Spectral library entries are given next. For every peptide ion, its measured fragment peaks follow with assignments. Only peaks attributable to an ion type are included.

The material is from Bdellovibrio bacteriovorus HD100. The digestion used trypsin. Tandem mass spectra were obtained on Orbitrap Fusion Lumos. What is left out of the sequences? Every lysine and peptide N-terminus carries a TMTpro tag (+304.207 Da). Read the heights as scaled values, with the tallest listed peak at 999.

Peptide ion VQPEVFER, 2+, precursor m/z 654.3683
175.119 757 y1+
287.135 127 y2-NH3+
304.161 96 y2+
305.214 207 intact tag
326.170 191 PEV internal
376.288 263 a1+
404.283 767 b1+
434.202 186 y3-NH3+
451.229 154 y3+
473.240 79 PEVF internal
504.343 62 a2+
532.341 999 b2+
550.297 636 y4+
602.280 130 PEVFE internal
645.361 63 precursor-H2O++
730.439 76 a4+
758.436 640 b4+
759.365 163 y6-NH3+
776.392 701 y6+
829.510 87 a5+
857.507 402 b5+
886.438 97 y7-H2O+
887.423 217 y7-NH3+
904.449 549 y7+
1004.575 88 b6+
Probability correct: 99%

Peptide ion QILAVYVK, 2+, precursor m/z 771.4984
305.213 394 intact tag
433.273 489 b1+
451.319 999 y1+
518.363 89 a2+
546.356 426 b2+
550.389 223 y2+
659.439 390 b3+
713.451 502 y3+
730.478 534 b4+
812.521 180 y4+
829.547 424 b5+
883.557 281 y5+
992.612 214 b6+
996.646 99 y6+
1091.670 79 b7+
1109.723 117 y7+
Probability correct: 99%

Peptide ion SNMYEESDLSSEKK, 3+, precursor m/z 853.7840
305.213 384 intact tag
392.245 326 b1+
442.313 161 y2++
451.320 999 y1+
506.287 259 b2+
550.347 169 y4++
593.866 304 y5++
609.335 140 a3+
637.329 397 b3+
650.409 335 y6++
751.439 117 y8++
772.398 197 a4+
800.393 498 b4+
847.775 314 precursor-H2O+++
883.620 261 y2+
929.427 316 b5+
962.016 144 y11++
1027.523 116 y12++
1058.470 326 b6+
1084.546 118 y13++
1099.694 173 y4+
1186.724 269 y5+
1260.537 584 b8+
1373.611 161 b9+
1460.654 121 b10+
1501.865 141 y8+
Probability correct: 99%

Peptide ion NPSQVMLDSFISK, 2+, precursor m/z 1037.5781
305.214 226 intact tag
313.151 98 PSQ internal
391.263 162 a1+
412.220 68 PSQV internal
419.257 999 b1+
451.319 244 y1+
538.350 614 y2+
603.341 107 b3+
651.435 231 y3+
703.402 68 a4+
731.404 274 b4+
798.505 88 y4+
802.472 98 a5+
830.467 247 b5+
885.534 321 y5+
961.507 93 b6+
1000.562 158 y6+
1001.566 171 y6+ isotope
1189.613 132 b8+
1244.689 139 y8+
1343.752 92 y9+
1655.889 125 y12+
Probability correct: 99%

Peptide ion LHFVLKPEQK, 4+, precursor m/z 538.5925
110.071 275 imm. H
120.081 444 imm. F
219.148 56 FV-CO internal
227.102 58 PE internal
247.144 59 FV internal
278.182 999 b2++
305.214 399 intact tag
351.716 897 b3++
390.304 140 a1+
401.251 352 b4++
403.241 95 y4++
418.298 686 b1+
449.632 92 b6+++
451.320 218 y1+
457.793 61 b5++
527.363 113 a2+
546.393 142 LK internal
555.357 862 b2+
562.351 89 y2-NH3+
579.378 229 y2+
619.392 191 y5++
645.463 98 VLK internal
673.944 141 b6++
674.443 149 b6++ isotope
675.935 158 y6++
690.410 34 y3-H2O+
702.425 128 b3+
708.420 142 y3+
725.465 64 y7++
787.465 25 y4-H2O+
788.452 25 y4-NH3+
792.530 48 FVLK internal
801.493 107 b4+
805.473 721 y4+
914.585 56 b5+
Probability correct: 99%

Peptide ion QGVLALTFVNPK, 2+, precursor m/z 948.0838
305.214 90 intact tag
341.218 14 GVLA internal
405.278 47 a1+
433.273 227 b1+
451.320 110 y1+
490.295 141 b2+
530.364 16 y2-H2O+
548.373 999 y2+
561.368 130 a3+
588.362 17 y8-H2O++
589.363 308 b3+
644.405 28 y3-H2O+
645.387 41 y3-NH3+
662.416 314 y3+
674.451 21 a4+
702.447 308 b4+
761.484 113 y4+
773.484 389 b5+
858.573 23 a6+
886.568 279 b6+
908.553 95 y5+
939.075 22 precursor-H2O++
939.571 85 precursor-NH3++
969.605 79 b7-H2O+
987.615 220 b7+
1009.599 110 y6+
1106.688 38 a8+
1116.673 133 b8-H2O+
1122.684 82 y7+
1134.681 99 b8+
1193.719 60 y8+
1233.754 204 b9+
1306.805 40 y9+
1319.798 23 a10+
1347.795 183 b10+
1462.894 39 y11+
Probability correct: 99%